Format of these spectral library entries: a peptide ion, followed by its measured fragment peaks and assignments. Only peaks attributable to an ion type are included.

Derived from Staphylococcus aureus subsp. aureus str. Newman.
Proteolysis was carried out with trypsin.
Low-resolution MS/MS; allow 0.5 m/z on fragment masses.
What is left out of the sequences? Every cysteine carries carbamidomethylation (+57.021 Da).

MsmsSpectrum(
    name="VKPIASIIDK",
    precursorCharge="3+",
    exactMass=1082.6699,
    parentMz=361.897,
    ms2=[(147.13, 5.44, "y1"), (255.26, 10.89, "b5^2"), (262.22, 11.45, "y2"), (288.11, 31.47, "y5^2"), (323.92, 20.23, "y6^2"), (346.33, 33.84, "b7-18^2"), (375.19, 100.00, "y3"), (428.74, 26.15, "y8^2"), (488.32, 19.40, "y4"), (509.37, 21.47, "b5"), (575.37, 36.69, "y5"), (578.51, 4.62, "b6-18"), (596.41, 21.36, "b6"), (646.49, 5.88, "y6")]
)
Probability correct: 99%